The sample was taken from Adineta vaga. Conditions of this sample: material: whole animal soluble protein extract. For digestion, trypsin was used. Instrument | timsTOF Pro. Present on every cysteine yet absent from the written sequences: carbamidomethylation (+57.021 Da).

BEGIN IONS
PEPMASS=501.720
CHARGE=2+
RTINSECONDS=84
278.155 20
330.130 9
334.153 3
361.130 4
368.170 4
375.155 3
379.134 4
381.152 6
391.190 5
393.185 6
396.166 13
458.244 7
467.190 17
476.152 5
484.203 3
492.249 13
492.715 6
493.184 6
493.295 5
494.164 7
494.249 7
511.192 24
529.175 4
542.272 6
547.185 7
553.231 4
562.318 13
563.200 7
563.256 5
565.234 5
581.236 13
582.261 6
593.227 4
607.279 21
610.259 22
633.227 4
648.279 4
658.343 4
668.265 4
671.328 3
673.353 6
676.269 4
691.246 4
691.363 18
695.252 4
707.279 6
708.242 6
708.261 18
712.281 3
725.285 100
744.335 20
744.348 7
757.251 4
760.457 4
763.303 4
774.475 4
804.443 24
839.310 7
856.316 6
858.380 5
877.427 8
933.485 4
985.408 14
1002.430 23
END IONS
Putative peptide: GSNHDVDMK (confidence 0.99)
Mods: none | Chemical formula: C39H63N13O16S | Explained intensity: 60% | Precursor neutral mass: 1001.425 Da | Stretches of unproven order: G1-S2
Peak identities:
278.155: y2
330.130: internal DVD
368.170: a4
379.134: b4-17
393.185: y3
396.166: b4
467.190: internal HDVD
492.249: y4
492.715: prec-18(2+)
493.184: b5-18
494.164: b5-17
511.192: b5
582.261: a6
593.227: b6-17
607.279: y5
610.259: b6
707.279: b7-18
708.261: b7-17
725.285: b7
744.335: y6
839.310: b8-17
856.316: b8
858.380: y7
1002.430: prec